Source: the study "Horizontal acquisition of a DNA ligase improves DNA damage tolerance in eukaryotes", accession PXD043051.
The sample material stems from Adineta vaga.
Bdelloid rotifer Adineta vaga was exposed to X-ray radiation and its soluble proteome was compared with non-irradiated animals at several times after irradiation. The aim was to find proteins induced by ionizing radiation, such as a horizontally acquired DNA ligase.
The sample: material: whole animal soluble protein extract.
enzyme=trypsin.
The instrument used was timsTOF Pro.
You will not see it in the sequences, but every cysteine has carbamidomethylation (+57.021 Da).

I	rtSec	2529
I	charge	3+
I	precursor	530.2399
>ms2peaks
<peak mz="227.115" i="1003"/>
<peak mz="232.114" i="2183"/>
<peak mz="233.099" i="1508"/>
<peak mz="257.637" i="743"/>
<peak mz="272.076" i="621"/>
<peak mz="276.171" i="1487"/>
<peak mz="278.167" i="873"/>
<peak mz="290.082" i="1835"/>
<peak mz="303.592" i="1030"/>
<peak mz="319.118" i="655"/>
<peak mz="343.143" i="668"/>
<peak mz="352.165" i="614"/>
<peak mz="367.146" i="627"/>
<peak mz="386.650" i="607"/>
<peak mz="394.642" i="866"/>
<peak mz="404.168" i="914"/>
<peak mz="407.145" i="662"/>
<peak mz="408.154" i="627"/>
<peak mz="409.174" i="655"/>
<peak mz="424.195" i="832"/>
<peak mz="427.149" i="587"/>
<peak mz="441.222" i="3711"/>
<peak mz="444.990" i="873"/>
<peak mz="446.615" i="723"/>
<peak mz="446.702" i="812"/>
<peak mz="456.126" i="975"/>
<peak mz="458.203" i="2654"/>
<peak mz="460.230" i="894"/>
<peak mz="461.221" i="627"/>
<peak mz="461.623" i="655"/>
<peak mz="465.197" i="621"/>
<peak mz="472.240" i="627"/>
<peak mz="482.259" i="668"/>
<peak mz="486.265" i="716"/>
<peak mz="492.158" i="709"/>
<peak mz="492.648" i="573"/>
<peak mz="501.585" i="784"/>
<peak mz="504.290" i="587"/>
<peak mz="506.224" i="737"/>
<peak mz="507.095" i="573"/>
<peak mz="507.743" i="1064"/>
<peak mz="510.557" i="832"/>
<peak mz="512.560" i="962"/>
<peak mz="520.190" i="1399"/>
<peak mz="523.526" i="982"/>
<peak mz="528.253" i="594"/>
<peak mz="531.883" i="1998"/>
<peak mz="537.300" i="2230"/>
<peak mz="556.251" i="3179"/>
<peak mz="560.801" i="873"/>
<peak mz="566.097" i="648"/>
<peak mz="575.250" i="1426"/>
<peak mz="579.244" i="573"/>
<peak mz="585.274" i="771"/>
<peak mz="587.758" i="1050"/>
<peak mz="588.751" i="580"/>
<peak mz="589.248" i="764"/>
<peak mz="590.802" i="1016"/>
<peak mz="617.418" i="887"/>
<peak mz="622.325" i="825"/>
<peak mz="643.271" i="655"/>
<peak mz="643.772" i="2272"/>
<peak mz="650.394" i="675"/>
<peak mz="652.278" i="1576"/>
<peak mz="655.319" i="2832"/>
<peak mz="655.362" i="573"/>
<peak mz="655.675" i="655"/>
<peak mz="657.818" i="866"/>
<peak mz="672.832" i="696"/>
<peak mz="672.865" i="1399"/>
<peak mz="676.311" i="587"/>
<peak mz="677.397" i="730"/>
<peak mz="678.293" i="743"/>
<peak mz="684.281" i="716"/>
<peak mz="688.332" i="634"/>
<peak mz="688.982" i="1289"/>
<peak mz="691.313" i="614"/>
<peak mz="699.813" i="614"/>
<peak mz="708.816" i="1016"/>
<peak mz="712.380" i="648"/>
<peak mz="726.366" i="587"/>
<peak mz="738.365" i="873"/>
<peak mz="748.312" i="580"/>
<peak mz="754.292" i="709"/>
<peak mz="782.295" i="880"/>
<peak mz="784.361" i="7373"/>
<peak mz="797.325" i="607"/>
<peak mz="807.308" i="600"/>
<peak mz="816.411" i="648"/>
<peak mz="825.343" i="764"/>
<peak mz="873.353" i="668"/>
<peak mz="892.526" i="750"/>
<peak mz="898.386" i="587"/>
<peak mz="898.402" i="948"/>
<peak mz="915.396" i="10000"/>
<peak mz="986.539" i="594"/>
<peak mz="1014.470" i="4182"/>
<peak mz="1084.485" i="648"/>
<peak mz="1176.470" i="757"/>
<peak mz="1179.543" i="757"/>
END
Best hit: TALECVMEVDHER
Estimated probability: 99%
Other contenders: none
Modifications: only the fixed ones | Mass error: -2.7 ppm | Intensity explained: 41% | Cleavages seen: 9 of 12 | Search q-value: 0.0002 | Neutral mass: 1587.698 Da | Stretches of unproven order: T1-A2, H11-R13
Fragment annotation: 352.165: int. VDH, 424.195: y3-NH3, 441.222: y3, 458.203: y7++, 507.743: y8++, 520.190: int. ECVM, 556.251: y4, 575.250: b5, 579.244: y9-NH3++, 587.758: y9++, 643.772: y10-NH3++, 652.278: y10++, 655.319: y5, 699.813: y11-H2O++, 708.816: y11++, 784.361: y6, 898.386: y7-NH3, 915.396: y7, 1014.470: y8